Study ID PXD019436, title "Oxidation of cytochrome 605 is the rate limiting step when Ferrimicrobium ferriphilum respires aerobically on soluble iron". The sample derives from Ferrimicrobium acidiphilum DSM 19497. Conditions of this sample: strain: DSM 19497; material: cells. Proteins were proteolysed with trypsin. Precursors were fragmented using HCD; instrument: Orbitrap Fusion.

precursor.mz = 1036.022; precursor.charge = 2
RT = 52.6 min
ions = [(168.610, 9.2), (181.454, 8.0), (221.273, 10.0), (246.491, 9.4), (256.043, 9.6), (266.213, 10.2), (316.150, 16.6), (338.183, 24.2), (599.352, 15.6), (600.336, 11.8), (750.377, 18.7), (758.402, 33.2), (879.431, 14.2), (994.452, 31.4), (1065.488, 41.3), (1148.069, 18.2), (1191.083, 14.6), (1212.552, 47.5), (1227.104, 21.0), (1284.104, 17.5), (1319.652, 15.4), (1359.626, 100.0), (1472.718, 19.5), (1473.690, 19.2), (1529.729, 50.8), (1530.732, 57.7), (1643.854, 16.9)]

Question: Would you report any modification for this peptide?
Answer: Yes, the peptide has deamidation on N16.

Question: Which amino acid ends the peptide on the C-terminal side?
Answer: Residue: arginine (R).

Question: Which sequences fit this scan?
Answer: VESLLGIFFADEPVTN[Deamidated]YR (confidence 0.95)

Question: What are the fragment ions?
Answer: 1359.626 [y11], 1530.732 [y13 13C], 1529.729 [y13], 1212.552 [y10], 1065.488 [y9], 994.452 [y8], 338.183 [y2], 1472.718 [y12], 750.377 [y6], 316.150 [b3], 599.352 [b6], 879.431 [y7]